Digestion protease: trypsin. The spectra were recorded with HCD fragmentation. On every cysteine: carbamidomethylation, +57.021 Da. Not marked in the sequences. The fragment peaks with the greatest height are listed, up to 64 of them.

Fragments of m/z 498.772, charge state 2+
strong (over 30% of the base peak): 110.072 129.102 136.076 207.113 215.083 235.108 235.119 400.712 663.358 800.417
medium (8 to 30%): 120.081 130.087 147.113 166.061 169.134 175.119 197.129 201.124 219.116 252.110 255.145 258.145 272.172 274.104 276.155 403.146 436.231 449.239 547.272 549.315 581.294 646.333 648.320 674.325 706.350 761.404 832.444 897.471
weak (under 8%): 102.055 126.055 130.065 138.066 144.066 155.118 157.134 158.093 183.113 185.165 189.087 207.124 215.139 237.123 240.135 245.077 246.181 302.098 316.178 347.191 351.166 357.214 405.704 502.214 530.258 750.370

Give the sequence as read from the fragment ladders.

The precursor ion at m/z 498.772 carries charge 2+, so its neutral mass is 995.529 Da.

y-ion series, C-terminus onward, starting at 19.018 (water plus a proton):
y1 175.119: +156.101 = R
y3 436.231: +261.112 = possibly F + N (order not shown)
y4 549.315: +113.084 = L/I
y5 663.358: +114.043 = N
y6 800.417: +137.059 = H
y7 897.471: +97.054 = P
Remainder from the last y ion to MH+: 99.07 = V

What the steps support is VPHNL(261.112 Da)R; they leave the rest open. L = Leu or Ile.

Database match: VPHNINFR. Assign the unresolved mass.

261.112: NF, 261.111 by calculation
Whole peptide: calculated 995.530 Da, measured 995.529.

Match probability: 0.99
Fragment assignments: 175.119 (y1 +R); 436.231 (y3 +NF); 549.315 (y4 +I); 663.358 (y5 +N); 800.417 (y6 +H); 400.712 (y6++); 897.471 (y7 +P); 449.239 (y7++); 197.129 (b2 +VP); 158.093 (y1-NH3); 646.333 (y5-NH3); 316.178 (b3-H2O); 169.134 (a2); 110.072 (H immonium); 120.081 (F immonium)
Probable second peptide in the scan: YALTGDEVK [z=2] - 147.113 (y1); 235.108 (b2); 246.181 (y2); 547.272 (y5); 648.320 (y6); 761.404 (y7); 832.444 (y8)